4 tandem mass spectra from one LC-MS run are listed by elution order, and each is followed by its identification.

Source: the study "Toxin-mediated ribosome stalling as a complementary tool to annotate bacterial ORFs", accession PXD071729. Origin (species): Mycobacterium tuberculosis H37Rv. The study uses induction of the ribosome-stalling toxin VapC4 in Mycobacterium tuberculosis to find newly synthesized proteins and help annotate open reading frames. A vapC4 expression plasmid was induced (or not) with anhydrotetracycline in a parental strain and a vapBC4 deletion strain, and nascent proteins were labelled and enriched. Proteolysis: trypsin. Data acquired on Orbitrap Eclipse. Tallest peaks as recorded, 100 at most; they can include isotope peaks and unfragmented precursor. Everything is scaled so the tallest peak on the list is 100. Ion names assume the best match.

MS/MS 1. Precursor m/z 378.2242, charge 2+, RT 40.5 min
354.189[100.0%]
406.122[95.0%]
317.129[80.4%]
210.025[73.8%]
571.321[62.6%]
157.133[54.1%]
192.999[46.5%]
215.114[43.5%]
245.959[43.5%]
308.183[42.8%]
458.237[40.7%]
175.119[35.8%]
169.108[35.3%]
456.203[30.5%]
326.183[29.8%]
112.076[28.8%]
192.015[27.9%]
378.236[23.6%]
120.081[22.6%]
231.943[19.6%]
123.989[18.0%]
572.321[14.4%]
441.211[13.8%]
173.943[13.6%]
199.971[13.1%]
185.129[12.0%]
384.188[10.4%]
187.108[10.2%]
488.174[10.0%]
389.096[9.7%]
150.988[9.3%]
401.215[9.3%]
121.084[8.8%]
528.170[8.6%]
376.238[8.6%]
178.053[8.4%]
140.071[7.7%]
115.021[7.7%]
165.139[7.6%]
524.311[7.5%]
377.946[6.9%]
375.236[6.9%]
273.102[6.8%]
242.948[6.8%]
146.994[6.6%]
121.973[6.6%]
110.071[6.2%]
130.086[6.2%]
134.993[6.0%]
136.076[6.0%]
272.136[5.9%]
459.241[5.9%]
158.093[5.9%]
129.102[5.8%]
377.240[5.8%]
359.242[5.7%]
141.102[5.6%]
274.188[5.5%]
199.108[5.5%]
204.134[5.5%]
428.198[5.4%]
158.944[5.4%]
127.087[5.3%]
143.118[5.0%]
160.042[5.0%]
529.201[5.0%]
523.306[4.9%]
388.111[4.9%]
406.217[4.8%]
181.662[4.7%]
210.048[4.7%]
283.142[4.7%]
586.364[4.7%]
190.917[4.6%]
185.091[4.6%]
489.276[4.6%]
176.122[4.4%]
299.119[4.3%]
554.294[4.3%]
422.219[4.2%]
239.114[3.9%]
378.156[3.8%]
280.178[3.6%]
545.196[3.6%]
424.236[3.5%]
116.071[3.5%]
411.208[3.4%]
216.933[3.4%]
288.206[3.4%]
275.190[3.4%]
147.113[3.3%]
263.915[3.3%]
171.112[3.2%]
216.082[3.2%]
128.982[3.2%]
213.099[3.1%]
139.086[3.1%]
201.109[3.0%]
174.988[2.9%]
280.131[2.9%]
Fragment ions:
- 175.119: y1+
- 401.215: y3+
- 458.237: y4+
- 571.321: y5+
- 185.129: b2+
- 158.093: y1-NH3+
- 384.188: y3-NH3+
- 441.211: y4-NH3+
- 554.294: y5-NH3+
- 157.133: a2+
- 176.122: y1+ 13C
- 459.241: y4+ 13C
- 572.321: y5+ 13C
Possible identities:
1. AILGPER	85%
Molecular formula: C33H58N10O10; Monoisotopic mass: 754.4337 Da; Bond coverage: 4 of 6

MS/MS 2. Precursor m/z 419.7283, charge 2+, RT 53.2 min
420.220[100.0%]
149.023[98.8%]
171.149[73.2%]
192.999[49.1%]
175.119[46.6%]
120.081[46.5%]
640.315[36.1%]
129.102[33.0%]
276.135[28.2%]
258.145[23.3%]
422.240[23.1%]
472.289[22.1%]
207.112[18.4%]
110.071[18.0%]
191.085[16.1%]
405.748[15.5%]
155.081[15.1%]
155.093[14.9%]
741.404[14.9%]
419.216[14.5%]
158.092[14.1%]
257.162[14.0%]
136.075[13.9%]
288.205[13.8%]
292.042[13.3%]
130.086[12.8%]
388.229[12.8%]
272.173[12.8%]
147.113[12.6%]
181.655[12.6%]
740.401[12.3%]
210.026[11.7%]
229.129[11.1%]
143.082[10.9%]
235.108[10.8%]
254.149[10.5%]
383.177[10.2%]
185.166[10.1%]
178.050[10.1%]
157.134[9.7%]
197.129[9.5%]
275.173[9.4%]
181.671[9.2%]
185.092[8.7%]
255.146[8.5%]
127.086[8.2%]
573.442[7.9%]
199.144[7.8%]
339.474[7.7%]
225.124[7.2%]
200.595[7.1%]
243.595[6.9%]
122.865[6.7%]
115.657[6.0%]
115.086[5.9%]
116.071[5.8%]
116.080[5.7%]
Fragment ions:
- 147.113: y1+
- 275.173: y2+
- 422.240: y3+
- 640.315: y5+
- 199.144: b2+
- 129.102: y1-H2O+
- 130.086: y1-NH3+
- 257.162: y2-H2O+
- 258.145: y2-NH3+
- 171.149: a2+
- 120.081: imm. F
Possible identities:
1. VVSMFQK	90%
Molecular formula: C38H63N9O10S; Monoisotopic mass: 837.4419 Da; Bond coverage: 4 of 6

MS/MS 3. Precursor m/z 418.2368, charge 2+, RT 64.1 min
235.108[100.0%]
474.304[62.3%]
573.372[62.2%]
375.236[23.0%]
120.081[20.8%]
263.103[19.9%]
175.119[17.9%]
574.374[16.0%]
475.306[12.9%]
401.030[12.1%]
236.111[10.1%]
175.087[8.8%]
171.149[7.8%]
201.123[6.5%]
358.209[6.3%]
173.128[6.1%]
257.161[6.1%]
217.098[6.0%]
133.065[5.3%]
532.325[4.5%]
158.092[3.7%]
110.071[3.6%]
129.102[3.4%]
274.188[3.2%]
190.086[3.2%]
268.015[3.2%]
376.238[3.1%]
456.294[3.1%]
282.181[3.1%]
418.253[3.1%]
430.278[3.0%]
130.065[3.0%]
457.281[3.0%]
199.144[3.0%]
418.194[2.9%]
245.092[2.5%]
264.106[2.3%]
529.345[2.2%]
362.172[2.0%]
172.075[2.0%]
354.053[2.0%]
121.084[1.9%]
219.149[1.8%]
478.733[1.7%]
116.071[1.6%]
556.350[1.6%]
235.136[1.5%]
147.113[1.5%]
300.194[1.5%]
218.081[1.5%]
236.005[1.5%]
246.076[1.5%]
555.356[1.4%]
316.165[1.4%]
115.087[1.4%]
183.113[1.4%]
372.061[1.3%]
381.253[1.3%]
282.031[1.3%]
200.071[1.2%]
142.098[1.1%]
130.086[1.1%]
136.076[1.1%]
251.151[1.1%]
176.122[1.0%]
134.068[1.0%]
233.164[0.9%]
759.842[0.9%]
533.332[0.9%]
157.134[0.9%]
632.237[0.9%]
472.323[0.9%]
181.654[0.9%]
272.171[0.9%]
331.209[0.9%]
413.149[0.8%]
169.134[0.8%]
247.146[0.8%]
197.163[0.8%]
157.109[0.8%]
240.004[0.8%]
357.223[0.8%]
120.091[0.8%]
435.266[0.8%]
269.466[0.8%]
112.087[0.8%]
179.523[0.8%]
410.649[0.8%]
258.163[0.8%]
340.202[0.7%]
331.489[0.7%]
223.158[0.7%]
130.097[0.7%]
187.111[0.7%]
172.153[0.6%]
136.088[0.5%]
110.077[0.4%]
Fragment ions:
- 175.119: y1+
- 274.188: y2+
- 375.236: y3+
- 474.304: y4+
- 573.372: y5+
- 263.103: b2+
- 362.172: b3+
- 157.109: y1-H2O+
- 158.092: y1-NH3+
- 257.161: y2-NH3+
- 357.223: y3-H2O+
- 358.209: y3-NH3+
- 456.294: y4-H2O+
- 457.281: y4-NH3+
- 556.350: y5-NH3+
- 245.092: b2-H2O+
- 235.108: a2+
- 171.149: int VV-CO
- 173.128: int VT-CO
- 183.113: int VT-H2O
- 199.144: int VV
- 201.123: int VT
- 219.149: int FV-CO
- 247.146: int FV
- 282.181: int VVT-H2O
- 300.194: int VVT
- 112.087: imm. R-NH3
- 120.081: imm. F
- 121.084: imm. F 13C
- 172.153: int VV-CO 13C
- 176.122: y1+ 13C
- 236.111: a2+ 13C
- 258.163: y2-NH3+ 13C
- 264.106: b2+ 13C
- 376.238: y3+ 13C
- 475.306: y4+ 13C
- 574.374: y5+ 13C
Possible identities:
1. DFVVTVR	99%
Molecular formula: C38H62N10O11; Monoisotopic mass: 834.4600 Da; Bond coverage: 5 of 6

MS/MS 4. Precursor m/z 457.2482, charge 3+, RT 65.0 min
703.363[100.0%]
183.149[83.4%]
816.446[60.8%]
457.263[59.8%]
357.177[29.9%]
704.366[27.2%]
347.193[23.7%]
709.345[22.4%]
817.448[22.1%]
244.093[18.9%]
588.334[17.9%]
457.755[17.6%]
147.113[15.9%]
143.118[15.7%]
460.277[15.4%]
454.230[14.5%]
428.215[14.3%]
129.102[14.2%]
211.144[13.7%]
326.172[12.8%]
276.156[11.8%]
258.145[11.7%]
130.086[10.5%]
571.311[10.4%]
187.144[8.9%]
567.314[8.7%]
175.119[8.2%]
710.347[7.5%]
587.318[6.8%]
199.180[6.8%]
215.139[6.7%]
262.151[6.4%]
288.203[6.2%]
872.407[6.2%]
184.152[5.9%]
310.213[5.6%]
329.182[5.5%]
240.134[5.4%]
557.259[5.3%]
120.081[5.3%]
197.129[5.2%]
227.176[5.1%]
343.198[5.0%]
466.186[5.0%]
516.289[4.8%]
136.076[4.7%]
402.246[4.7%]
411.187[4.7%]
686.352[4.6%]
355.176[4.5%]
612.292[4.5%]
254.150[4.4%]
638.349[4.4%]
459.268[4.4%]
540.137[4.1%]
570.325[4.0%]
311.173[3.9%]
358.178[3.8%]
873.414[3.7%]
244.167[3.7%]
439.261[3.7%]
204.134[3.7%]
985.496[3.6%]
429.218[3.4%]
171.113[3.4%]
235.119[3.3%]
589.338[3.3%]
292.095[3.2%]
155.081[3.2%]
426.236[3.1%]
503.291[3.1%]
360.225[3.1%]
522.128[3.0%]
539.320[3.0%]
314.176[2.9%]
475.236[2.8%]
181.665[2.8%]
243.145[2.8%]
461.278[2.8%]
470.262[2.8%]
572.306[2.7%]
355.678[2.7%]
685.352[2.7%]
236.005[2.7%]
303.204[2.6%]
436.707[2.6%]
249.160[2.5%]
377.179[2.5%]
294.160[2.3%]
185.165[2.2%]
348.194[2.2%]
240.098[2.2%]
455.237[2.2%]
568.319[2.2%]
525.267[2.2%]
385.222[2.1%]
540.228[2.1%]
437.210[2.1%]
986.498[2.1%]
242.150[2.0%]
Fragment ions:
- 147.113: y1+
- 244.167: y2+
- 475.236: y4+
- 612.292: y5+
- 709.345: y6+
- 355.176: y6++
- 872.407: y7+
- 436.707: y7++
- 985.496: y8+
- 171.113: b2+
- 129.102: y1-H2O+
- 130.086: y1-NH3+
- 143.118: a2+
- 136.076: imm. Y
- 355.678: y6++ 13C
- 437.210: y7++ 13C
- 710.347: y6+ 13C
- 873.414: y7+ 13C
- 986.498: y8+ 13C
Possible identities:
1. AVLTLYPHC[+57.0215]APK	90%
Molecular formula: C63H100N16O16S; Monoisotopic mass: 1368.7224 Da; Bond coverage: 8 of 11